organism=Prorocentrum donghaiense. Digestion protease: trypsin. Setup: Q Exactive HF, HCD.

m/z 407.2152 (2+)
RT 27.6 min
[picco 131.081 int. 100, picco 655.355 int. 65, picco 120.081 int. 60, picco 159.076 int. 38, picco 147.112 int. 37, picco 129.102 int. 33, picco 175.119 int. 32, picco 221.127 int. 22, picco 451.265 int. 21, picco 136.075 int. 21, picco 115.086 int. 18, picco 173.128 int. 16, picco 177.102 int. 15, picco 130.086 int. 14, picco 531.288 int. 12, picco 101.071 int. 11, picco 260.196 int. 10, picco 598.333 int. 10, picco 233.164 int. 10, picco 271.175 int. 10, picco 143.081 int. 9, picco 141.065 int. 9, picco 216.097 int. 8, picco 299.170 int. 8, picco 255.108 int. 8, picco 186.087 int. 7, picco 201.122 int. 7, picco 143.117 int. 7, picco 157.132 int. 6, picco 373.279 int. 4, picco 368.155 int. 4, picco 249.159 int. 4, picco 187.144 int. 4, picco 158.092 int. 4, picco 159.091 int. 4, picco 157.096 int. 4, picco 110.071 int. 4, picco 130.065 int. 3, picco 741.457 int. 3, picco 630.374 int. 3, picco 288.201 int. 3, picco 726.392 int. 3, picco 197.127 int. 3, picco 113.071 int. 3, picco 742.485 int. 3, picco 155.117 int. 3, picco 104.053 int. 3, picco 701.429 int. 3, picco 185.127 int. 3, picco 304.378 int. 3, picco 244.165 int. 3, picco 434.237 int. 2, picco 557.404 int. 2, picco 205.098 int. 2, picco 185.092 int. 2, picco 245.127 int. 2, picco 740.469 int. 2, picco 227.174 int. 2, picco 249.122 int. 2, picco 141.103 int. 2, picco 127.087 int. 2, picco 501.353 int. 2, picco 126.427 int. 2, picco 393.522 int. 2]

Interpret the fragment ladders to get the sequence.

From precursor m/z 407.2152 and charge 2+, the neutral mass comes to 812.416 Da.

The y series goes from the C-terminus, and its starting value is water plus a proton (19.018):
y1 175.119: +156.101 = R
y2 288.201: +113.082 = L/I
y3 451.265: +163.064 = Y
y4 598.333: +147.068 = F
y5 655.355: +57.022 = G
y6 726.392: +71.037 = A
Remainder from the last y ion to MH+: 87.03 = S

We read the b series from the N-terminus, starting from a proton (1.007):
b2 159.076: +158.069 = perhaps A + S, or G + T (order unknown)
b3 216.097: +57.021 = G

The peptide that matches is SAGFYIR, with a calculated mass of 812.418 Da. Caveat: nothing in these steps tells L from I.

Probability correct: 0.99
Annotation: 131.081 = a2; 655.355 = y5; 120.081 = imm. F; 159.076 = b2; 175.119 = y1; 451.265 = y3; 136.075 = imm. Y; 177.102 = int GF-CO; 598.333 = y4; 271.175 = y2-NH3; 141.065 = b2-H2O; 216.097 = b3; 158.092 = y1-NH3; 288.201 = y2; 726.392 = y6; 434.237 = y3-NH3; 205.098 = int GF